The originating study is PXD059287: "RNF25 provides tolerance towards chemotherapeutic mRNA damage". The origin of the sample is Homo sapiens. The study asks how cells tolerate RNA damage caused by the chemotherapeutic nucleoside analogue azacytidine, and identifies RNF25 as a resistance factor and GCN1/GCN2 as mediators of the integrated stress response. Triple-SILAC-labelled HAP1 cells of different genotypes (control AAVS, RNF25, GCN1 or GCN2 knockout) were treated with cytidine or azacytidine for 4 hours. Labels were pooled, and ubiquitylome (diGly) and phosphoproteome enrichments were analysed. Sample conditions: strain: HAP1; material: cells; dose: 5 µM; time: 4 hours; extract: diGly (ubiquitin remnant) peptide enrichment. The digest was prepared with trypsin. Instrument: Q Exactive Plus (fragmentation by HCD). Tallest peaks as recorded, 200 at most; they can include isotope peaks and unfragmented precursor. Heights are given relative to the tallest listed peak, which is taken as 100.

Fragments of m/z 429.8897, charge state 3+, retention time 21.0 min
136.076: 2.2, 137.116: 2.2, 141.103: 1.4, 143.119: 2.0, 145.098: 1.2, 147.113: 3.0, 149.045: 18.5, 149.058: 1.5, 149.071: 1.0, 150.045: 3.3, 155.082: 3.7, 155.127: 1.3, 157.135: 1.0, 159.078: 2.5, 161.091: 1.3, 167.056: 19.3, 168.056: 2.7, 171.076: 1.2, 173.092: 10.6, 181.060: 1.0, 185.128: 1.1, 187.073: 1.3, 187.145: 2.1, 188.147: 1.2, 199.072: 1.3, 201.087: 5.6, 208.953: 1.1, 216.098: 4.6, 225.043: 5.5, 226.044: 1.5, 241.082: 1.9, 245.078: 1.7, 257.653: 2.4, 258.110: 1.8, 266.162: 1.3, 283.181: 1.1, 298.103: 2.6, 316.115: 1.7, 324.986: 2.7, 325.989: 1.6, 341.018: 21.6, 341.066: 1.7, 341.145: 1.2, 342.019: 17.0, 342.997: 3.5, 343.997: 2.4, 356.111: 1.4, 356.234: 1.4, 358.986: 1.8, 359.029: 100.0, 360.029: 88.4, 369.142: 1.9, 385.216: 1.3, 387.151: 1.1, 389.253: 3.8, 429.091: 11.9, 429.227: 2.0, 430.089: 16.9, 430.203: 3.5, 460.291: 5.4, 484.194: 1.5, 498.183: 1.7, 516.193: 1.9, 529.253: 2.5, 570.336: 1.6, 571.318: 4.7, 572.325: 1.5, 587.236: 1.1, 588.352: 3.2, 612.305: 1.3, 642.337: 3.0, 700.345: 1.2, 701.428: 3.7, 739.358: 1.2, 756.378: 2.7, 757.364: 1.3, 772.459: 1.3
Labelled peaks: 147.113 [y1 +K]; 389.253 [y2 +K[GG]]; 460.291 [y3 +A]; 588.352 [y4 +Q]; 701.428 [y5 +L]; 772.459 [y6 +A]; 201.087 [b2 +AE]; 516.193 [b5 +EDA]; 587.236 [b6 +A]; 570.336 [y4-18]; 571.318 [y4-17]; 498.183 [b5-18]; 173.092 [a2]; 572.325 [y4-17 isotope]
ID: AEEDAALQAK[GG]K, good, 95%
Calculated mass: 1286.6466 Da | Share of listed intensity explained: 11% | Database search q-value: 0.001 | Protein: Treacle protein (TCOF1, Q13428) | Location: 65-75 | Neutral mass: 1286.647 Da